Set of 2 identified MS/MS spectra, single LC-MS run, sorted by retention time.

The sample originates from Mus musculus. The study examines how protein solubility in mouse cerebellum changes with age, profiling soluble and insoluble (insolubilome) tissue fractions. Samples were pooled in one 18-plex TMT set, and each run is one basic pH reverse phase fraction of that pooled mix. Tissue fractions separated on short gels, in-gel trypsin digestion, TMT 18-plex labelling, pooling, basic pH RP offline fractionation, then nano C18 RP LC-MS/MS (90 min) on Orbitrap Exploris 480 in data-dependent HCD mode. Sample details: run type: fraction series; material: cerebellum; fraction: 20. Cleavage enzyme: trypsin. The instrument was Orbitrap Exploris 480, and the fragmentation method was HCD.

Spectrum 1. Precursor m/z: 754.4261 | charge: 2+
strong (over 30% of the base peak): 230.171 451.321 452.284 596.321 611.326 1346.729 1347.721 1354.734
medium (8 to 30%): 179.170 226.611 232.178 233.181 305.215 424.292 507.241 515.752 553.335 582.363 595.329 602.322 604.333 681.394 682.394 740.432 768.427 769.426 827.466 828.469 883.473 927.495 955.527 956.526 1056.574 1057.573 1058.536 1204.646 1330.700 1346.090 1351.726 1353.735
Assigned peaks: {"451.321": "y1", "582.363": "y2", "740.432": "y4", "827.466": "y5", "955.527": "y6", "1056.574": "y7", "452.284": "b1", "553.335": "b2", "681.394": "b3", "768.427": "b4", "424.292": "a1", "305.215": "tag ion", "1057.573": "y7 iso1"}
Match: (+304.21)-FTQSGTMK(+304.21)
Confidence in the match: very high, 99%
Theoretical neutral mass: 1506.8361 Da
Error: +1.0 ppm

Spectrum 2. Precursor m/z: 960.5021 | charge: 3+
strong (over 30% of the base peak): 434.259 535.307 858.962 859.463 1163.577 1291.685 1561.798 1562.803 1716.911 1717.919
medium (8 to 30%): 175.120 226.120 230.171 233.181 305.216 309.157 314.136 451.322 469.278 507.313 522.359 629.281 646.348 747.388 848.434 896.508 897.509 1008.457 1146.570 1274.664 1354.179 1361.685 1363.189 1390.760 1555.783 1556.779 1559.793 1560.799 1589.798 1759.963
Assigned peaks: {"451.322": "y1", "522.359": "y2", "1291.685": "y8", "646.348": "y8^2", "1390.760": "y9", "1716.911": "y12", "858.962": "y12^2", "434.259": "b1", "535.307": "b2", "747.388": "b4", "848.434": "b5", "1163.577": "b8", "1274.664": "y8-NH3", "507.313": "a2", "226.120": "int(PQ)", "314.136": "int(TPD)", "629.281": "int(PDTLSD)", "305.216": "tag ion", "859.463": "y12^2 iso1", "1717.919": "y12 iso1"}
Match: (+304.21)-ETPDTLSDPQTVPEEEREAK(+304.21)
Confidence in the match: high, 90%
Theoretical neutral mass: 2878.4693 Da
Error: +5.3 ppm
Organism: Mus musculus